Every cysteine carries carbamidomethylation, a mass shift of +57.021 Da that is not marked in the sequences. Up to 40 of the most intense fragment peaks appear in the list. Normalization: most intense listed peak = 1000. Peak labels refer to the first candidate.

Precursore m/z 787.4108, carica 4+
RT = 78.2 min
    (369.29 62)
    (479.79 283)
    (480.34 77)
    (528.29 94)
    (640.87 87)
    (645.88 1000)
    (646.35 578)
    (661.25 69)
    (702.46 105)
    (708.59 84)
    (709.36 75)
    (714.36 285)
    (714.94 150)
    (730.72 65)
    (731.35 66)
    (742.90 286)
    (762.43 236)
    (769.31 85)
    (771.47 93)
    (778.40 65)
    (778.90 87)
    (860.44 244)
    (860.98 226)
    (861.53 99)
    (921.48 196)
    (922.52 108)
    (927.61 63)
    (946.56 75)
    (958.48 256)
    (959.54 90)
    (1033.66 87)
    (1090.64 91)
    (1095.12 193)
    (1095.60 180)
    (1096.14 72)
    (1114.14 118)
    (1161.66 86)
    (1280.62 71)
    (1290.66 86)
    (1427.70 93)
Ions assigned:
742.90	y20+++
714.36	b12++
479.79	y8++
958.48	y8+
860.44	y16++
762.43	y6+
921.48	b8+
1095.12	b20++
922.52	b8+ iso1
1427.70	b12+
959.54	y8+ iso1
640.87	b11++
1280.62	b11+
661.25	y5+
730.72	b20+++
Call: IFLHHSSVPYVM(ox)PPSKPALAPVTEEEVR [very likely, 90%]
Modifications: oxidation on M12
Precursor mass error: -4.1 ppm
Cleavages seen: 6 of 27
Neutral mass: 3145.614 Da

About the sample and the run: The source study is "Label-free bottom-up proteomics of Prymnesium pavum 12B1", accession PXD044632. The sample under study is from Prymnesium parvum. Conditions of this sample: strain: 12B1; material: lyophilized cell pellet; extract: tryptic peptides (urea/SDS lysate). Proteolytic enzyme: trypsin. The mass spectrometer used was Orbitrap Fusion, with CID as the fragmentation method. Fragments were measured at unit resolution, so match them within 0.5 m/z.